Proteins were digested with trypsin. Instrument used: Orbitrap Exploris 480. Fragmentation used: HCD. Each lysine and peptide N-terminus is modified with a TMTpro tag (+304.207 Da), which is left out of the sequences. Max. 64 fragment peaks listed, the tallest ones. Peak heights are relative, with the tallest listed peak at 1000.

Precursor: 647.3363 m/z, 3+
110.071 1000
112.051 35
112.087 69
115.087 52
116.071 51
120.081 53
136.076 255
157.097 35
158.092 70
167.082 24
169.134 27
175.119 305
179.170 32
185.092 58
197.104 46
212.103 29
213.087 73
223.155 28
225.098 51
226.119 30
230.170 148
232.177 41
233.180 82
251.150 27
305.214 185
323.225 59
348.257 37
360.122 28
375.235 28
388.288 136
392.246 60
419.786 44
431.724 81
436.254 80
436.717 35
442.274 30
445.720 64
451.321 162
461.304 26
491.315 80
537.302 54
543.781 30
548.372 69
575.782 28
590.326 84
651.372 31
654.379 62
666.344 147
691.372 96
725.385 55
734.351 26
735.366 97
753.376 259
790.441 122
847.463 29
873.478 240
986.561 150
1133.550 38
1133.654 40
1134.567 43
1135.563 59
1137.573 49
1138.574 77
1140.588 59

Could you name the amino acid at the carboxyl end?
That is arginine (R).

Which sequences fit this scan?
MTESHLM[Oxidation]VTSQSLR [confident]

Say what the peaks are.
110.071: imm. H; 175.119: y(1); 753.376: b(4); 873.478: y(8)-CH4SO; 305.214: intact tag; 986.561: y(9)-CH4SO; 666.344: b(3); 790.441: y(7); 735.366: b(4)-H2O; 691.372: y(6); 590.326: y(5); 436.254: b(1); 158.092: y(1)-NH3; 112.087: imm. R-NH3; 445.720: b(5)++; 725.385: a(4); 537.302: b(2); 225.098: SH internal; 197.104: SH-CO internal; 436.717: b(5)-H2O++; 375.235: y(3); 223.155: HL-CO internal; 575.782: b(7)++; 251.150: HL internal

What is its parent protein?
DCC-interacting protein 13-beta (APPL2, Q8NEU8), residues 532 to 545.

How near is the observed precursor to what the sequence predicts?
Taking 647.3349 as the calculated m/z, the error equals +2.2 ppm.